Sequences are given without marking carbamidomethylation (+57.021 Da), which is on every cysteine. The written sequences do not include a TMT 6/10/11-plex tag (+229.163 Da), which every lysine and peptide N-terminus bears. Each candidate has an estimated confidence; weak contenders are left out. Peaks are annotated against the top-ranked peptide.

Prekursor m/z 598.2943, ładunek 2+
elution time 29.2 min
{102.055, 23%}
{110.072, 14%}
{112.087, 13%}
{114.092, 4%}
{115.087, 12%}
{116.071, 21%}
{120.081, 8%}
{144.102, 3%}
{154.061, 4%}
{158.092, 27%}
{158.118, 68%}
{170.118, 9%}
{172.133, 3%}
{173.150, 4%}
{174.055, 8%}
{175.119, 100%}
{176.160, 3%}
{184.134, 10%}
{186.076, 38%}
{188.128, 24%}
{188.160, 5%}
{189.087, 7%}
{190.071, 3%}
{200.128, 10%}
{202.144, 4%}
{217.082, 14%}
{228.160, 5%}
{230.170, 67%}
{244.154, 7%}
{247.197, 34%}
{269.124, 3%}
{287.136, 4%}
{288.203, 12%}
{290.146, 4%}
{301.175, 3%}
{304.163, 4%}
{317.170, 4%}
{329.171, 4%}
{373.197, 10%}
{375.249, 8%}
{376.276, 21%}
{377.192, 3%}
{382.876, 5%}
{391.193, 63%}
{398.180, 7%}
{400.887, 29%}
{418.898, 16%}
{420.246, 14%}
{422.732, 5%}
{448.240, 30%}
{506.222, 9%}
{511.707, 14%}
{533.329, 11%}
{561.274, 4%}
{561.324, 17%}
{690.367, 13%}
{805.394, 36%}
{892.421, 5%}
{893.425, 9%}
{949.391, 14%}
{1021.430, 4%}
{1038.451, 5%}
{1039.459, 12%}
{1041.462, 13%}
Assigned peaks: 102.055 (immonium E); 112.087 (immonium R-NH3); 158.092 (y1-NH3); 175.119 (y1); 230.170 (tag ion); 287.136 (y2-NH3); 304.163 (y2); 391.193 (y3); 420.246 (a1); 448.240 (b1); 506.222 (y4); 533.329 (a2); 561.324 (b2); 690.367 (b3); 805.394 (b4); 892.421 (b5)
Ranking:
#1 W(+31.99)LEDSER (90%)
Formula: C48[13C]4H79N12[15N]O19; Theoretical neutral mass: 1194.5720 Da; Precursor error: +1.7 ppm; Intensity explained: 45%; Backbone bonds with an ion: 6 of 6; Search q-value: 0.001; Protein: Leucine-rich repeat flightless-interacting protein 2 (Lrrfip2, A0A668KLE1); Taxon: Mus musculus; Order taken from the database: none

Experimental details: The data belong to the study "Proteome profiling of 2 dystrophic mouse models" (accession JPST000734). The sample material stems from Mus musculus. Proteins were cut into peptides with trypsin. Fragmentation: HCD; instrument: Q Exactive.